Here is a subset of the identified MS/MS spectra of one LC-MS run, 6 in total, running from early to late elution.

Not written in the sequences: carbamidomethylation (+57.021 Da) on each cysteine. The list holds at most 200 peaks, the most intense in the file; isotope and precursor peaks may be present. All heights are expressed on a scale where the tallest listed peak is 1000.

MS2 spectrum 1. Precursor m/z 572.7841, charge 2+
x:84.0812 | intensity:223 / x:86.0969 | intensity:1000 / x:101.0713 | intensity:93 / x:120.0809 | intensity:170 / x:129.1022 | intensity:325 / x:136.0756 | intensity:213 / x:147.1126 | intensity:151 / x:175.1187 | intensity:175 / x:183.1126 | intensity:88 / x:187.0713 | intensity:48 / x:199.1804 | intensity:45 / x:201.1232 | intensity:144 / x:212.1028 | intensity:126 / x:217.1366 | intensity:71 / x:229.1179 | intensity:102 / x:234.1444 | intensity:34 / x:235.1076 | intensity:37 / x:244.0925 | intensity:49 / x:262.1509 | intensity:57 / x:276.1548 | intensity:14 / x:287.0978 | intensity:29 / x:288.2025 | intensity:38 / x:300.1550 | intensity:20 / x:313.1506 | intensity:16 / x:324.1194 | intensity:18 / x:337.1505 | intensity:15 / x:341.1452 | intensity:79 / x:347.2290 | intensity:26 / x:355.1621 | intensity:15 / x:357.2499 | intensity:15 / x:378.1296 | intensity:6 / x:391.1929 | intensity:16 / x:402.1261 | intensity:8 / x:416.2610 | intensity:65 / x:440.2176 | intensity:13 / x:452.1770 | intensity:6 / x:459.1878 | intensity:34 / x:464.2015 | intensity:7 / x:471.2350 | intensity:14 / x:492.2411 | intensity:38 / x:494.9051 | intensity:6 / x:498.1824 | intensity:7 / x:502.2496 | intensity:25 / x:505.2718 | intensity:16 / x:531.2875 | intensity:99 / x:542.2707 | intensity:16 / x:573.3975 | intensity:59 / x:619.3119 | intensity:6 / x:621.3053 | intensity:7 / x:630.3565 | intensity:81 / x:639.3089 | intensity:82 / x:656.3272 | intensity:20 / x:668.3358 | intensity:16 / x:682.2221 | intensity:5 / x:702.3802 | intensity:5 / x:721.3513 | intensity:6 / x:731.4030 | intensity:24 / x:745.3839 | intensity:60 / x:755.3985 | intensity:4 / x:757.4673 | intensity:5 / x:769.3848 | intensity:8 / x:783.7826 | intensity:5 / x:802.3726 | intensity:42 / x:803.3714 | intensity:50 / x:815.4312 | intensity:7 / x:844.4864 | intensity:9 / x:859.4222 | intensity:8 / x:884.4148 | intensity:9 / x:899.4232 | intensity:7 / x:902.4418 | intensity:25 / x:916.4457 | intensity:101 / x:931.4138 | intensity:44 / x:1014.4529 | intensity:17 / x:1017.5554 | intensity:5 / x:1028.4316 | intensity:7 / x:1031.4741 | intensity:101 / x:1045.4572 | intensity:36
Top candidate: IDGNDVDQIR, very strong, 99%
Precursor mass error: +1.4 ppm
Explained intensity: 47%
Bond coverage: 9 of 9
Order not fixed by the main ion series: none
Ions assigned:
- 86.0969: imm(L/I)
- 101.0713: imm(Q)
- 175.1187: y1
- 201.1232: a2
- 229.1179: b2
- 244.0925: internal DQ
- 287.0978: internal DGN
- 288.2025: y2
- 402.1261: internal DGND
- 416.2610: y3
- 498.1824: b5-17
- 531.2875: y4
- 630.3565: y5
- 745.3839: y6
- 859.4222: y7
- 899.4232: y8-17
- 916.4457: y8
- 1014.4529: y9-17
- 1031.4741: y9

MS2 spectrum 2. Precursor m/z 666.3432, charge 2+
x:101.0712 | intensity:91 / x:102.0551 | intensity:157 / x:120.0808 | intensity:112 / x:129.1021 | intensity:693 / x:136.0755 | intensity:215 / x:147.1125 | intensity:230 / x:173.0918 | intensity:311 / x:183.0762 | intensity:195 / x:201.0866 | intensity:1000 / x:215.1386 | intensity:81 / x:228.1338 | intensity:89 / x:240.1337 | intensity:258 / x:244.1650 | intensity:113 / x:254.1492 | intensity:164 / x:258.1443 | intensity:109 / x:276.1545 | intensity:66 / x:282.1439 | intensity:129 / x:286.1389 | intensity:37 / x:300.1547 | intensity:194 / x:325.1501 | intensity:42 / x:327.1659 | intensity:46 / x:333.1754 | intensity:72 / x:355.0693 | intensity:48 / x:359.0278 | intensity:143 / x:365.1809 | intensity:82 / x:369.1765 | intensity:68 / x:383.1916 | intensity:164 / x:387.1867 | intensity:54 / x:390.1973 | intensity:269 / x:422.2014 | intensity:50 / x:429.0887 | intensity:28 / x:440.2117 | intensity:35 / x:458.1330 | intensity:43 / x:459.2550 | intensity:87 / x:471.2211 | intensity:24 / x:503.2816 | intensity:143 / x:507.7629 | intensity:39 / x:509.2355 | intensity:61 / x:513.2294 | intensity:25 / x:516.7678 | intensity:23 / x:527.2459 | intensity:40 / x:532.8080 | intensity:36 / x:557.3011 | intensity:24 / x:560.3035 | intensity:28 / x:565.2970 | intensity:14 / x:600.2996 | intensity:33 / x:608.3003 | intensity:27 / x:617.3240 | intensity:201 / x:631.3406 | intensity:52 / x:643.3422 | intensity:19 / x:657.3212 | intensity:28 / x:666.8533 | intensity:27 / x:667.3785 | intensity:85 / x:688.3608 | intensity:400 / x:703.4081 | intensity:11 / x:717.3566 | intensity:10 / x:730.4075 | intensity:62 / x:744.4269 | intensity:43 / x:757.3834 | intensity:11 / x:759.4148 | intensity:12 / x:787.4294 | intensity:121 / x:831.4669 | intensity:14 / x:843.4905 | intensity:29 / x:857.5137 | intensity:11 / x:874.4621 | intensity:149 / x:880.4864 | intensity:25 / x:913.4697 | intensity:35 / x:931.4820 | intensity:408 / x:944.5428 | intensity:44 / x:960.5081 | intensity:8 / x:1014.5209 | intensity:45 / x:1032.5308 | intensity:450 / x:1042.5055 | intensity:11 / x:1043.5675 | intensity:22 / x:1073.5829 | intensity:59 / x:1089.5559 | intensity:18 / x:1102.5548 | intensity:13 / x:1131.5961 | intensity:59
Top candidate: EAVTGSVANIGGEK, very strong, 99%
Precursor mass error: -0.8 ppm
Explained intensity: 69%
Bond coverage: 12 of 13
Order not fixed by the main ion series: E1-A2
Ions assigned:
- 102.0551: a1
- 129.1021: y1-18
- 147.1125: y1
- 173.0918: a2
- 183.0762: b2-18
- 201.0866: b2
- 228.1338: internal NI
- 258.1443: y2-18
- 276.1545: y2
- 282.1439: b3-18
- 300.1547: b3
- 333.1754: y3
- 383.1916: b4-18
- 390.1973: y4
- 440.2117: b5-18
- 503.2816: y5
- 507.7629: y11-18^2+
- 516.7678: y11^2+
- 527.2459: b6-18
- 557.3011: y12-18^2+
- 600.2996: y6-17
- 617.3240: y6
- 688.3608: y7
- 787.4294: y8
- 874.4621: y9
- 913.4697: y10-18
- 931.4820: y10
- 1014.5209: y11-18
- 1032.5308: y11
- 1131.5961: y12

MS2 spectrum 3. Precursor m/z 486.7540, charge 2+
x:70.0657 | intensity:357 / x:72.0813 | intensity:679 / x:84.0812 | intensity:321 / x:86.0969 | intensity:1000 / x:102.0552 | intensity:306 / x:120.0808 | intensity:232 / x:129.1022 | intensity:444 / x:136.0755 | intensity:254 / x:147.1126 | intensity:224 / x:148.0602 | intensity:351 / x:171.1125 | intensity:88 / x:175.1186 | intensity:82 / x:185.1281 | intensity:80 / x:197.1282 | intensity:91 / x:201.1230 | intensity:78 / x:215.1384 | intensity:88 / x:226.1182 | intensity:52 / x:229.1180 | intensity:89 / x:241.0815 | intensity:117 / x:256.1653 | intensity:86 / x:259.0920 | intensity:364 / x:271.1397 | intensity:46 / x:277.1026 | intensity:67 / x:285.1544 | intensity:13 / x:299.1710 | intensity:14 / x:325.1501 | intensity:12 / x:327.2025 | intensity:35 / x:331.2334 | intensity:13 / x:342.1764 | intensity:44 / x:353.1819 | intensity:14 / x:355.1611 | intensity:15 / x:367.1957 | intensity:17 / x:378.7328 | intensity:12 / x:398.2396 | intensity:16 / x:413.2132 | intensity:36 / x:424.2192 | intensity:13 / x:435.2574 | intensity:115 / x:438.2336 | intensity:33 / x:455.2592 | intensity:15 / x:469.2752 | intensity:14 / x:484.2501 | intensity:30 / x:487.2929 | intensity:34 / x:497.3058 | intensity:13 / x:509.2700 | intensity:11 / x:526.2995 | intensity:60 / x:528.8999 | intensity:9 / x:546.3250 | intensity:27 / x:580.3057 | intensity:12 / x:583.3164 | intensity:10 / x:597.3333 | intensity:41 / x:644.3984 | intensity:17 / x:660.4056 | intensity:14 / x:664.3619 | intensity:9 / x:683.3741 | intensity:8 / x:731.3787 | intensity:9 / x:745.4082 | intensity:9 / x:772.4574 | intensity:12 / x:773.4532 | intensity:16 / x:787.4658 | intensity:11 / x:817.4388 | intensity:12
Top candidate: LAAAQAAVEE, very strong, 99%
Precursor mass error: +1.1 ppm
Explained intensity: 55%
Bond coverage: 8 of 9
Order not fixed by the main ion series: L1-A2
Ions assigned:
- 72.0813: imm(V)
- 86.0969: imm(L/I)
- 102.0552: imm(E)
- 148.0602: y1
- 171.1125: internal AV
- 185.1281: b2
- 201.1230: internal VE-28
- 229.1180: internal VE
- 256.1653: b3
- 259.0920: y2-18
- 271.1397: internal AAQ
- 277.1026: y2
- 327.2025: b4
- 342.1764: internal AAAQ
- 438.2336: b5-17
- 455.2592: b5
- 509.2700: b6-17
- 526.2995: b6
- 580.3057: b7-17
- 597.3333: b7

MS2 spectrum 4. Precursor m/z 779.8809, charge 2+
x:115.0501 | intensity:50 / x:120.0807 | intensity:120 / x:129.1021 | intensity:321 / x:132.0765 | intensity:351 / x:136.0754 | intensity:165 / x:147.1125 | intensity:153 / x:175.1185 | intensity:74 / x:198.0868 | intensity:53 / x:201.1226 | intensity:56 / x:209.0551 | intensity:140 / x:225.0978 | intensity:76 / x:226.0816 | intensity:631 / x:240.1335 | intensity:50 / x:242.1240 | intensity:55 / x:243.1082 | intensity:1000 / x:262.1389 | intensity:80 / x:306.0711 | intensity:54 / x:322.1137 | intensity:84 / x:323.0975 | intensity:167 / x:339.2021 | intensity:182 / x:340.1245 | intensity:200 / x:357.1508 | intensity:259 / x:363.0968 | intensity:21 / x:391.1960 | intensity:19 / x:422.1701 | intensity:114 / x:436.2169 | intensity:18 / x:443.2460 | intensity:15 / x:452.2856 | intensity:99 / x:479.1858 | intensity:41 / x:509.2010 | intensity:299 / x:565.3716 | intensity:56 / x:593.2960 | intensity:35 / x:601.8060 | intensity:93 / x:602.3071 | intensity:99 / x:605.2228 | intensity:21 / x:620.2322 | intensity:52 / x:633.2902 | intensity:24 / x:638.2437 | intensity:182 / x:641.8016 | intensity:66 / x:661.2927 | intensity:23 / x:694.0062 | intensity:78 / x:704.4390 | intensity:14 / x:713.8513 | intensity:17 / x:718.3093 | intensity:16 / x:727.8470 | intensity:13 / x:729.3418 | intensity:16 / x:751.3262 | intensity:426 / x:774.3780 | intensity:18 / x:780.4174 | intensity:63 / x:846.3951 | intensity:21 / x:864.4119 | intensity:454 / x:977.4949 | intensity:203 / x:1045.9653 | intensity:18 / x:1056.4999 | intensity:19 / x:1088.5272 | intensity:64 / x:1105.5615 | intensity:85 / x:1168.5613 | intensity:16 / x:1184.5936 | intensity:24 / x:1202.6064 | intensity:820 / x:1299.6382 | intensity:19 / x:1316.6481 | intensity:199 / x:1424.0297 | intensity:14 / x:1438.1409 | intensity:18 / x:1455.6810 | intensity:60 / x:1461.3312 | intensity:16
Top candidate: NQNPQIILESCDK, very strong, 99%
Precursor mass error: +1.0 ppm
Explained intensity: 76%
Bond coverage: 11 of 12
Order not fixed by the main ion series: N1-Q2
Ions assigned:
- 129.1021: y1-18
- 147.1125: y1
- 225.0978: b2-18
- 226.0816: b2-17
- 243.1082: b2
- 262.1389: y2
- 339.2021: internal PQI
- 340.1245: b3-17
- 357.1508: b3
- 363.0968: internal SCD
- 422.1701: y3
- 443.2460: internal ILES
- 452.2856: internal PQII
- 509.2010: y4
- 565.3716: internal PQIIL
- 593.2960: y10-17^2+
- 601.8060: y10^2+
- 602.3071: y10^2+ isotope
- 620.2322: y5-18
- 638.2437: y5
- 713.8513: y12-18^2+
- 751.3262: y6
- 846.3951: y7-18
- 864.4119: y7
- 977.4949: y8
- 1088.5272: y9-17
- 1105.5615: y9
- 1184.5936: y10-18
- 1202.6064: y10
- 1316.6481: y11

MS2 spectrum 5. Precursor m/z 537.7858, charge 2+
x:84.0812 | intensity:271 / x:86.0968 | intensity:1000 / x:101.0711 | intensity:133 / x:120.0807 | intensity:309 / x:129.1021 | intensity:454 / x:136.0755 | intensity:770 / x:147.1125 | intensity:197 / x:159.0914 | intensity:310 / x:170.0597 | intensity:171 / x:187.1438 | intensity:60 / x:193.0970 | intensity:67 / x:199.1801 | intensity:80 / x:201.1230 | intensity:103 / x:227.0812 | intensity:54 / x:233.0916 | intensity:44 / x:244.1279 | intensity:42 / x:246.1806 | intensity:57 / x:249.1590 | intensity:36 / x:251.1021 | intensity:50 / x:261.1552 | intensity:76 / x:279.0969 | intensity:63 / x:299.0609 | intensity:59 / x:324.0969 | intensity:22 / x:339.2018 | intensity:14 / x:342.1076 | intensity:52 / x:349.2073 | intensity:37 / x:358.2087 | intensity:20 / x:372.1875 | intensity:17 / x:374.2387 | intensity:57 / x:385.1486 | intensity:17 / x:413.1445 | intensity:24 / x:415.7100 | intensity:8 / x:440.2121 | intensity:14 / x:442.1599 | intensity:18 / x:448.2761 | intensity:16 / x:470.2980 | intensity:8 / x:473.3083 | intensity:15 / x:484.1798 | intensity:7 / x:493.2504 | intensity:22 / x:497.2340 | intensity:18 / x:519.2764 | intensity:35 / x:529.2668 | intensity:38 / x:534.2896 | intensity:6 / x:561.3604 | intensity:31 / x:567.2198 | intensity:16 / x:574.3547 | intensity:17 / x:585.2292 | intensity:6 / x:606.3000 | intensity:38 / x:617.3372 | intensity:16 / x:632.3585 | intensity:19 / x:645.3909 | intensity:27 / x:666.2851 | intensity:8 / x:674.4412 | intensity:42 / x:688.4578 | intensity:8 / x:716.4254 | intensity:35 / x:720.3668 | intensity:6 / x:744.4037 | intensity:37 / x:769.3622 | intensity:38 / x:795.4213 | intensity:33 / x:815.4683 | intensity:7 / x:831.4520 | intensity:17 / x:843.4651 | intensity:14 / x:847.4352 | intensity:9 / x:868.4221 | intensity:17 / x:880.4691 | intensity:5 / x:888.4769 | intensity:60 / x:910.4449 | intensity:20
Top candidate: WGDAATVLNK, very strong, 99%
Precursor mass error: +6.0 ppm
Explained intensity: 49%
Bond coverage: 9 of 9
Order not fixed by the main ion series: none
Ions assigned:
- 84.0812: imm(K-17)
- 86.0968: imm(L/I)
- 129.1021: y1-18
- 147.1125: y1
- 159.0914: imm(W)
- 244.1279: y2-17
- 261.1552: y2
- 374.2387: y3
- 473.3083: y4
- 529.2668: p-17^2+
- 574.3547: y5
- 645.3909: y6
- 716.4254: y7
- 831.4520: y8
- 888.4769: y9
- 910.4449: b9-18

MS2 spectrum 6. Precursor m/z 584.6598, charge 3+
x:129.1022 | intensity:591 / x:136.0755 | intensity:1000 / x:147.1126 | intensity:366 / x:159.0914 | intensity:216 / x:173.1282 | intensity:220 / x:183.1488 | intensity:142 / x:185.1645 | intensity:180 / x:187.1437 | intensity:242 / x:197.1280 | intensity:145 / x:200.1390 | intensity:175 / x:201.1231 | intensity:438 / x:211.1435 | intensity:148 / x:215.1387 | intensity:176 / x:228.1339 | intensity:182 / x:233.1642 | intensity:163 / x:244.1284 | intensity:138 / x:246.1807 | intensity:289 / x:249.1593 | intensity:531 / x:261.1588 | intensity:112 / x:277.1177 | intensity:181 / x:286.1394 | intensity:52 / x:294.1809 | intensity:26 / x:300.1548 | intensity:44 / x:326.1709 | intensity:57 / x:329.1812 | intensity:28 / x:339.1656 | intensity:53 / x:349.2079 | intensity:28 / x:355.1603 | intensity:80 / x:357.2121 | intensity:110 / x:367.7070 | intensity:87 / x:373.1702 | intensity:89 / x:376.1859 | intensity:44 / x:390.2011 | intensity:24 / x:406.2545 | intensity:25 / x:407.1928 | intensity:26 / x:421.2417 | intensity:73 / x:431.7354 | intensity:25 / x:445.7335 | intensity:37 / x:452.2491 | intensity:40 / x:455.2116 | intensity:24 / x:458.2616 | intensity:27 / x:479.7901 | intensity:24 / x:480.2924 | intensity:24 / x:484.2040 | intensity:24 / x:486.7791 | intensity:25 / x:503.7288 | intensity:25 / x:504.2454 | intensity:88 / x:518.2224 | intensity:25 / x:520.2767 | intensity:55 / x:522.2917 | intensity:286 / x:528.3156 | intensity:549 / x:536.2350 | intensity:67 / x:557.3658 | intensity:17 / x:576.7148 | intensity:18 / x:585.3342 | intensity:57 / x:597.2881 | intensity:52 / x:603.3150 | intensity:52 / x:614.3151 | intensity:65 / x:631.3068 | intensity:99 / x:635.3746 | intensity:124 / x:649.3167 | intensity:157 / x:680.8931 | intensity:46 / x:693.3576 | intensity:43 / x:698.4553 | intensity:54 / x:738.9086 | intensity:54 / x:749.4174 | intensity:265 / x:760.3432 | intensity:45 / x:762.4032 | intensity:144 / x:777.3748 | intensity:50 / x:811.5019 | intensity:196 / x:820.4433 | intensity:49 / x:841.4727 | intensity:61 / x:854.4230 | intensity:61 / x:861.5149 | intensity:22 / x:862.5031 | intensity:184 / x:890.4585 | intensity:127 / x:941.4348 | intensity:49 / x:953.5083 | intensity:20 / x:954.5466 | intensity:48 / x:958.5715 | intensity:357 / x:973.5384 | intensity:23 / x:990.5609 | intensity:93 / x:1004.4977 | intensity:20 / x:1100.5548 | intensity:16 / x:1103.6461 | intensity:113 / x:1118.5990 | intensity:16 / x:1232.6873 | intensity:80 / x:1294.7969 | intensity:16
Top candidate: LYDKEIQINIFEVK, very strong, 99%
Precursor mass error: +4.0 ppm
Explained intensity: 48%
Bond coverage: 10 of 13
Order not fixed by the main ion series: L1-D3, F11-E12
Ions assigned:
- 129.1022: y1-18
- 136.0755: imm(Y)
- 147.1126: y1
- 246.1807: y2
- 249.1593: a2
- 355.1603: internal DKE-18
- 357.2121: y3-18
- 373.1702: internal DKE
- 376.1859: internal FEV
- 390.2011: internal IFE
- 407.1928: internal YDK
- 445.7335: b7^2+
- 486.7791: y8-18^2+
- 504.2454: internal NIFE
- 520.2767: b4
- 522.2917: y4
- 536.2350: internal YDKE
- 631.3068: b5-18
- 635.3746: y5
- 649.3167: b5
- 680.8931: y11^2+
- 749.4174: y6
- 762.4032: b6
- 862.5031: y7
- 890.4585: b7
- 973.5384: y8-17
- 990.5609: y8
- 1100.5548: b9-17
- 1103.6461: y9
- 1232.6873: y10

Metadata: The protease used was trypsin. Note that the instrument was Q Exactive HF.